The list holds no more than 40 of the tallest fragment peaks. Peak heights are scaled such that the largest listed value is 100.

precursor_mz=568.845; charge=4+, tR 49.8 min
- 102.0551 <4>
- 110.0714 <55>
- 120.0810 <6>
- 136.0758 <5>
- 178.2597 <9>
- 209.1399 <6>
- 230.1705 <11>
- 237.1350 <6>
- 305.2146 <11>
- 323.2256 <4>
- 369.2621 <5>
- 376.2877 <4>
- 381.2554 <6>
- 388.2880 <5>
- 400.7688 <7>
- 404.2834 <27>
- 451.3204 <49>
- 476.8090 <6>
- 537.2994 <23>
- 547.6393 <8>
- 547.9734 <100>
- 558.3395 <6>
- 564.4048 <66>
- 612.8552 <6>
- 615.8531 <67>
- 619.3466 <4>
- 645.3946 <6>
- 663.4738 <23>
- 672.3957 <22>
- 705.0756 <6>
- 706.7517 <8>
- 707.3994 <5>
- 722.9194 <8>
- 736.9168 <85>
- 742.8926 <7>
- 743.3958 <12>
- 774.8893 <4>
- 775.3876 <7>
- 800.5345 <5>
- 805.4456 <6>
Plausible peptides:
1. (tmtpro)-K(tmtpro)TNYDIEHVIK(tmtpro) [confident, 99%]
Chemical formula: C85[13C]21H173N19[15N]6O28 | Monoisotopic mass: 2271.3409 Da | Backbone bonds with an ion: 9 of 10 | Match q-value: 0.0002 | Taxon: Mus musculus | Neutral mass: 2271.351 Da | Order not fixed by the main ion series: T2-N3
Matched peaks: Imm-E at 102.0551, Imm-H at 110.0714, Imm-Y at 136.0758, int HV-CO at 209.1399, int HV at 237.1350, tag ion at 305.2146, b1++ at 369.2621, y4++ at 400.7688, y1 at 451.3204, b3++ at 476.8090, b8+++ at 537.2994, b4++ at 558.3395, y2 at 564.4048, b5++ at 615.8531, y3 at 663.4738, b6++ at 672.3957, b7++ at 736.9168, y4 at 800.5345, b8++ at 805.4456

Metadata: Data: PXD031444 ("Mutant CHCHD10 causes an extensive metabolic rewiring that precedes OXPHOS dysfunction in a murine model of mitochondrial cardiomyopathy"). In terms of species, the sample is from Mus musculus. Recorded for this sample: material: heart. Digestion of the proteins employed trypsin. MS2 spectra: HCD, acquired on Orbitrap Fusion Lumos.